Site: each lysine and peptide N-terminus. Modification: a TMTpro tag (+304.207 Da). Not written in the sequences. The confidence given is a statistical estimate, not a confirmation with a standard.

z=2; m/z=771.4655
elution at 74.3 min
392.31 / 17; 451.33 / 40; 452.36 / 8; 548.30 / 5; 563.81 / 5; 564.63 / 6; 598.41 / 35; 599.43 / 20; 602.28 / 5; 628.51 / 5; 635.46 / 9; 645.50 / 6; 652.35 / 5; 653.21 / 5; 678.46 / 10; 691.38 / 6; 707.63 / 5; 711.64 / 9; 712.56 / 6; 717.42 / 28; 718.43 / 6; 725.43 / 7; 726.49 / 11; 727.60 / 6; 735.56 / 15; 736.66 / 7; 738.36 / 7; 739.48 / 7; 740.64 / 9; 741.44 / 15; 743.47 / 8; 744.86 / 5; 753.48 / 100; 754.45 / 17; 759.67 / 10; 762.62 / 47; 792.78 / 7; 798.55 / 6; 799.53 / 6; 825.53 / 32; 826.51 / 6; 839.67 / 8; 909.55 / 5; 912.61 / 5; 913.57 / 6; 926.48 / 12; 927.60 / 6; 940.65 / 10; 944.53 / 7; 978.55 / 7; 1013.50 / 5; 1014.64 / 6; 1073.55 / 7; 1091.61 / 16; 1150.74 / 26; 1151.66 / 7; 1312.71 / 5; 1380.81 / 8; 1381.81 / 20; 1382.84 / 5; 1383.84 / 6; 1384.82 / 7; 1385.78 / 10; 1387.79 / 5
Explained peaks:
m/z 451.33: y1
m/z 678.46: y3
m/z 825.53: y4
m/z 940.65: y5
m/z 1150.74: y7
m/z 392.31: b1
m/z 602.28: b3
m/z 717.42: b4
m/z 978.55: b6
m/z 1091.61: b7
m/z 1073.55: b7-H2O
m/z 762.62: precursor-H2O++
m/z 452.36: y1 iso1
m/z 718.43: b4 iso1
m/z 826.51: y4 iso1
m/z 1151.66: y7 iso1
Ranked matches: {"SPIDFNLK": "99%"}
Elemental formula: C59[13C]14H118N12[15N]4O19
Monoisotopic mass: 1540.9110 Da
Precursor error: +3.5 ppm
Matched intensity: 36%
Bond coverage: 6 of 7
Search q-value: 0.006
Source protein: Glycogen phosphorylase (Glyp, Q9XTL9)
Species: Drosophila melanogaster
Neutral mass: 1540.916 Da
Stretches of unproven order: P2-I3

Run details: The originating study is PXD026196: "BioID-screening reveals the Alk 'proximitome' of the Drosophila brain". The sample was obtained from Drosophila melanogaster. The sample: material: larval brain; extract: streptavidin pull-down of biotinylated proteins. Digestion was done with trypsin. The fragmentation method was CID, and the measurements were made on Orbitrap Fusion Lumos. Fragment masses are of low resolution, good to about 0.5 m/z.